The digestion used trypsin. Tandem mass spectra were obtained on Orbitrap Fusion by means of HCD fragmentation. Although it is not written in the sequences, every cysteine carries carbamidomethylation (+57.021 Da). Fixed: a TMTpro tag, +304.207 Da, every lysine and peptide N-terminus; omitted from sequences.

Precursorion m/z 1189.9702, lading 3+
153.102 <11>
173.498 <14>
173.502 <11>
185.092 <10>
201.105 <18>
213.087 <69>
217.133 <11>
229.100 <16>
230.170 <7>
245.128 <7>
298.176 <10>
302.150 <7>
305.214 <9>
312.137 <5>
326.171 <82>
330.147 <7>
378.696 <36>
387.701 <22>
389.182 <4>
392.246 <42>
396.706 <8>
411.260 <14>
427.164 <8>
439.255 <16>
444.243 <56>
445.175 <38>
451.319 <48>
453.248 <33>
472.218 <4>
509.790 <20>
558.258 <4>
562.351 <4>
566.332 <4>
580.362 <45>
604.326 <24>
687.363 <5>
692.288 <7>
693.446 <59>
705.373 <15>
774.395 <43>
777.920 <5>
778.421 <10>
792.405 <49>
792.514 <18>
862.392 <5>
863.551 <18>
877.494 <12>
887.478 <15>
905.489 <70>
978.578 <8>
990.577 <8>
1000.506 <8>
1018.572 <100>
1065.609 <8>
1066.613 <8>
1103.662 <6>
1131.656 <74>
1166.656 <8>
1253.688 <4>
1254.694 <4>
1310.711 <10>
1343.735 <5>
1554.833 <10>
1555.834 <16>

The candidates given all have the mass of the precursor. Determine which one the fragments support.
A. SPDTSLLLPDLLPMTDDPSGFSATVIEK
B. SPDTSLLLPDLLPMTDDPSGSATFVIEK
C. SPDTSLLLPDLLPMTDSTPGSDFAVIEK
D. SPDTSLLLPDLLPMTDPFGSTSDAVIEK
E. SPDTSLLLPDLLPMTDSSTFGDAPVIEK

Best fit: D
Totals of matched b and y ions: 14 for A, 14 for B, 15 for C, 20 for D and 14 for E.

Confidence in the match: 0.99
Peak assignments: {"b7": 1018.572, "LPD internal": 326.171, "b8": 1131.656, "b6": 905.489, "PD internal": 213.087, "y3": 693.446, "b5": 792.405, "y1": 451.319, "y2": 580.362, "b5-18": 774.395, "b1": 392.246, "PMTD internal": 445.175, "b3": 604.326, "PM-28 internal": 201.105, "y5": 863.551, "y4": 792.514, "y12 M+1": 1555.834, "LLPD internal": 439.255, "PM internal": 229.100, "b4": 705.373, "b6-18": 887.478, "a6": 877.494, "PF-28 internal": 217.133, "PD-28 internal": 185.092, "y10": 1310.711, "y12": 1554.833, "whole tag": 305.214, "y8": 1166.656, "a7": 990.577, "y7 M+1": 1066.613, "y7": 1065.609, "y6": 978.578, "PF internal": 245.128, "PMT internal": 330.147, "PFG internal": 302.150, "a8": 1103.662, "b10": 1343.735, "y12^2+": 777.920, "b4-18": 687.363, "PMT-18 internal": 312.137, "y2-18": 562.351, "y9 M+1": 1254.694, "y9": 1253.688, "PFGS internal": 389.182}